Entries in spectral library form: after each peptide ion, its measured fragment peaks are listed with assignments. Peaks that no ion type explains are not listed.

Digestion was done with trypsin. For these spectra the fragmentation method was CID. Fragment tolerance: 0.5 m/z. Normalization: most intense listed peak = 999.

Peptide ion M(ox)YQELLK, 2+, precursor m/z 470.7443
461.56:999 (precursor-H2O 2+) | 630.48:311 (y5) | 283.15:204 (a2)
794.47:199 (b6) | 311.20:117 (b2) | 260.30:109 (y2)
793.46:87 (y6) | 502.47:82 (y4) | 631.47:63 (y5 M+1)
373.47:40 (y3)
Chance of being right: 0.99

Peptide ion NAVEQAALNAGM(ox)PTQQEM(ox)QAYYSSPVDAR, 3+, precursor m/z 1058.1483
994.19:999 (y17 2+) | 1188.80:689 (y21 2+) | 1131.75:417 (y20 2+)
1186.51:390 (b12) | 894.49:384 (y8) | 1245.39:376 (y22 2+)
1096.23:281 (y19 2+) | 731.30:235 (y7) | 895.38:223 (y8 M+1)
557.24:188 (y5) | 1187.57:170 (b12 M+1) | 644.43:170 (y6)
1221.87:170 (b22 2+) | 982.52:151 (b10) | 1169.58:143 (b12-NH3)
1265.27:141 (b23 2+) | 1128.63:116 (y10) | 983.69:113 (b10 M+1)
1140.26:112 (b21 2+) | 1444.82:105 (y26 2+) | 1380.37:102 (y25 2+)
797.42:95 (b8) | 1170.67:85 (b12-NH3 M+1) | 1256.67:83 (y11)
780.44:80 (b8-NH3) | 911.44:77 (b9) | 732.38:74 (y7 M+1)
1067.83:69 (y18 2+) | 684.43:65 (b7) | 1299.78:64 (b24-H2O 2+)
558.41:41 (y5 M+1) | 667.36:41 (b7-NH3) | 1384.68:40 (b14)
Chance of being right: 0.99

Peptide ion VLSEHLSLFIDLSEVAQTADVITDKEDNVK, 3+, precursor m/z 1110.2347
1325.90:999 (y24 2+) | 1225.95:588 (y22 2+) | 1382.55:374 (y25 2+)
1061.63:319 (y9) | 1095.75:300 (y20 2+) | 1559.09:255 (y28 2+)
1160.70:227 (y10) | 948.57:220 (y8) | 938.27:212 (y17 2+)
1447.71:169 (y13) | 1448.76:168 (y13 M+1) | 1038.20:165 (y19 2+)
1161.66:152 (y10 M+1) | 1346.75:151 (y12) | 1275.85:148 (y11)
1254.55:146 (b11) | 1367.81:145 (b12) | 732.42:143 (y6)
1152.37:132 (y21 2+) | 679.50:131 (b6) | 1062.59:121 (y9 M+1)
1592.21:120 (b29 2+)
Chance of being right: 0.90

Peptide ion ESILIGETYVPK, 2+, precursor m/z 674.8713
793.56:999 (y7) | 665.59:668 (precursor-H2O 2+) | 244.29:339 (y2)
538.34:247 (b5-H2O) | 607.60:239 (y5) | 906.47:126 (y8)
506.50:115 (y4) | 825.42:103 (b8-H2O) | 988.68:92 (b9-H2O)
343.36:89 (y3) | 1019.79:80 (y9) | 608.64:75 (y5 M+1)
585.49:66 (a6) | 742.65:58 (b7) | 539.23:57 (b5-H2O M+1)
Chance of being right: 0.99

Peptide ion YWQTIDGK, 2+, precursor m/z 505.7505
661.41:999 (y6) | 350.14:498 (b2) | 496.96:348 (precursor-H2O 2+)
533.35:306 (y5) | 322.16:297 (a2) | 644.40:239 (y6-NH3)
662.42:181 (y6 M+1) | 478.11:148 (b3) | 643.43:97 (y6-H2O)
847.52:87 (y7) | 807.44:78 (b6) | 319.17:71 (y3)
645.37:69 (y6-NH3 M+1) | 534.39:64 (y5 M+1) | 204.11:61 (y2)
351.16:59 (b2 M+1) | 432.27:54 (y4) | 579.28:41 (b4)
674.43:32 (b5-H2O) | 479.26:29 (b3 M+1) | 461.21:26 (b3-NH3)
808.51:26 (b6 M+1) | 848.51:25 (y7 M+1) | 187.12:24 (y2-NH3)
692.51:24 (b5) | 675.60:11 (b5-H2O M+1) | 580.27:11 (b4 M+1)
Chance of being right: 0.99

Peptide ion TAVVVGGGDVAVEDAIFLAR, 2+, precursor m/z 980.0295
1104.71:999 (y10) | 1489.91:752 (y15) | 1490.90:733 (y15 M+1)
934.59:638 (y8) | 1033.63:620 (y9) | 855.44:488 (b10)
1105.77:477 (y10 M+1) | 506.33:426 (y4) | 935.53:426 (y8 M+1)
1432.82:425 (y14) | 844.73:380 (y17 2+) | 805.64:355 (y7)
1453.83:291 (b16) | 894.13:233 (y18 2+) | 926.47:221 (b11)
756.48:218 (b9) | 908.60:217 (b11-H2O) | 856.53:191 (b10 M+1)
1034.66:187 (y9 M+1) | 1203.65:187 (y11) | 1433.91:178 (y14 M+1)
1375.83:177 (y13) | 1454.76:175 (b16 M+1) | 619.45:166 (y5)
1318.81:158 (y12) | 837.54:157 (b10-H2O) | 1025.72:156 (b12)
1007.61:150 (b12-H2O) | 1600.92:143 (b17) | 641.43:142 (b8)
Chance of being right: 0.99